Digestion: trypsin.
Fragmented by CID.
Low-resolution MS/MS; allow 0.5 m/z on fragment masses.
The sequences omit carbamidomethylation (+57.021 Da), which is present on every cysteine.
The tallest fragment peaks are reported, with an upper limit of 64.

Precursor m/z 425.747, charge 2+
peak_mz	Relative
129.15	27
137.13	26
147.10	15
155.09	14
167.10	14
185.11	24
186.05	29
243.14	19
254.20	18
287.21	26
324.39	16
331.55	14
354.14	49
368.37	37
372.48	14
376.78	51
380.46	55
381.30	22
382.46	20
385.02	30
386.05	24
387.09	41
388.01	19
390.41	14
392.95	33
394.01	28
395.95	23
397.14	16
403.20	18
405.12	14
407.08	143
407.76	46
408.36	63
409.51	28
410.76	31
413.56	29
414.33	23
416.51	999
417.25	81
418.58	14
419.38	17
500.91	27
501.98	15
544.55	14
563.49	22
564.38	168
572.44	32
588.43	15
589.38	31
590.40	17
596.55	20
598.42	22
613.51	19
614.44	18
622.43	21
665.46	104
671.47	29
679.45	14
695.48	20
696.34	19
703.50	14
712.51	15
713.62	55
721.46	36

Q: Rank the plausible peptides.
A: NATPGGVVK(+8)
Conf.: 95%

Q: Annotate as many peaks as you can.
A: y1-H2O = 137.13, b2 = 186.05, b3 = 287.21, precursor-H2O 2+ = 416.51, y6 = 564.38, y7 = 665.46

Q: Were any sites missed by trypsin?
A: It has none.

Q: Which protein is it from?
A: Large ribosomal subunit protein uL14 (rplN, A6QJ82), residues 45 to 53.

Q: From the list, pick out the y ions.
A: y6 and y7.